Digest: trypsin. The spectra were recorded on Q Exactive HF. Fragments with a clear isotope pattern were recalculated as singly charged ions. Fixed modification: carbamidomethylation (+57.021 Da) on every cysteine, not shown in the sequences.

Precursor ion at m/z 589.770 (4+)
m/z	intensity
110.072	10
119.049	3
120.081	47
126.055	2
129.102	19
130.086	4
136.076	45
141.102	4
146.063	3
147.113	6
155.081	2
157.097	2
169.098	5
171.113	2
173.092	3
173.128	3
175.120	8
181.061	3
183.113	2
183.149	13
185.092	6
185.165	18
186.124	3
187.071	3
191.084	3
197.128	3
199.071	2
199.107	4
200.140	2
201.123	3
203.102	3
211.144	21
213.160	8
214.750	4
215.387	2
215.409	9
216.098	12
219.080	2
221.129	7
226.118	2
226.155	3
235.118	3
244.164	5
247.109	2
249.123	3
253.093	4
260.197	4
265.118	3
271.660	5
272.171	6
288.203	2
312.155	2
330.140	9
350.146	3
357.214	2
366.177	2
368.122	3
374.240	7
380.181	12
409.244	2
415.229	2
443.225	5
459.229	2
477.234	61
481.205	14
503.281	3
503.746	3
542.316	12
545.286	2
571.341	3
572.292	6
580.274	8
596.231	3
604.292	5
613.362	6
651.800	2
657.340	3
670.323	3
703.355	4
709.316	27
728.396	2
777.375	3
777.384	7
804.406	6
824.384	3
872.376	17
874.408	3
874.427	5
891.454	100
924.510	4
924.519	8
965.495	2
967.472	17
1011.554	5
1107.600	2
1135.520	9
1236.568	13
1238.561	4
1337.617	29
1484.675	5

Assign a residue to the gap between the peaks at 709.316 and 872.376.
Between the peaks lies a gap of 163.060, matching tyrosine (Y), for which the residue mass is 163.063.

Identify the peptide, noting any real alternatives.
LDHDVEYFTTEDPHDNRPR (99%)

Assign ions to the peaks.
y7 891.454
immonium F 120.081
immonium Y 136.076
y11 1337.617
b6 709.316
b7 872.376
b4 481.205
y10 1236.568
y4 542.316
immonium H 110.072
y9 1135.520
b5 580.274
y1 175.120
internal-FT-CO 221.129
y2 272.171
internal-TT-H2O 185.092
y4²⁺ 271.660
y7-NH3 874.427
y12 1484.675
internal-DH 253.093
a2 201.123
y8²⁺ 503.746
internal-DPH 350.146
internal-FT 249.123
internal-TT 203.102
internal-PH 235.118
y13²⁺ 824.384
y6-NH3 777.375
internal-DHD 368.122
y5 657.340
b3 366.177

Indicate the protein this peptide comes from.
1,4-alpha-glucan branching enzyme (LOC100831694, A0A0Q3I8Q1), residues 795 to 813.